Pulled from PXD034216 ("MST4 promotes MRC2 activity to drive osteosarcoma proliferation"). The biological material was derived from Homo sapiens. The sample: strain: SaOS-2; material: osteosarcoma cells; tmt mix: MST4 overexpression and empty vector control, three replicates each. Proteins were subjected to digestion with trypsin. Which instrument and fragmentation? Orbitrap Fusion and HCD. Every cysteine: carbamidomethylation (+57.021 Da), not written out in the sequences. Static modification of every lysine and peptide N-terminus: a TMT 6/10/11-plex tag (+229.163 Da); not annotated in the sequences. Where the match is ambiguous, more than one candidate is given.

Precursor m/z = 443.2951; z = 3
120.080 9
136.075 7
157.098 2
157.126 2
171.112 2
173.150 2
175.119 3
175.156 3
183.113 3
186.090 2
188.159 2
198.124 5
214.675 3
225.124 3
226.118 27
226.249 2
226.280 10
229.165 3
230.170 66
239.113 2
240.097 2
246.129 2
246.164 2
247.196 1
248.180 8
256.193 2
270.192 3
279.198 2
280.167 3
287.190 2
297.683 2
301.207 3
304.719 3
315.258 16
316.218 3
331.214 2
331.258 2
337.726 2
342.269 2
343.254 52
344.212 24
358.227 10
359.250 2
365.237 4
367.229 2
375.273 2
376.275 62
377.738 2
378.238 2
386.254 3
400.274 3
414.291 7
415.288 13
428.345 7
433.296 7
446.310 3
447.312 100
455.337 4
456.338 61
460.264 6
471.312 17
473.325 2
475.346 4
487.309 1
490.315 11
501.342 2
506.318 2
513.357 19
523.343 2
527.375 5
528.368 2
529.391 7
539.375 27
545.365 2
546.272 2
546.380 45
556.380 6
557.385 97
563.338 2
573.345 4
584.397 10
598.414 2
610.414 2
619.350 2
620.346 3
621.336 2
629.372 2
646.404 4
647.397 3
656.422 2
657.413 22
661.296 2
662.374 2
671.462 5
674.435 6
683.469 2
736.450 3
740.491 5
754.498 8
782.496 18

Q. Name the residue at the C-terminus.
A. K (lysine).

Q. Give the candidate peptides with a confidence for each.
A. LITPQVAK, probability 99%

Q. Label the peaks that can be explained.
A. 171.112 [int VA] | 198.124 [int PQ-CO] | 226.118 [int PQ] | 230.170 [whole tag] | 315.258 [a1] | 337.726 [y4++] | 343.254 [b1] | 359.250 [y1-NH3] | 376.275 [y1] | 377.738 [y5-NH3++] | 428.345 [a2] | 447.312 [y2] | 456.338 [b2] | 528.368 [y3-H2O] | 529.391 [a3] | 539.375 [b3-H2O] | 546.380 [y3] | 557.385 [b3] | 657.413 [y4-NH3] | 674.435 [y4] | 754.498 [a5] | 782.496 [b5]

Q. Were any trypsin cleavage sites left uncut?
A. Zero missed sites.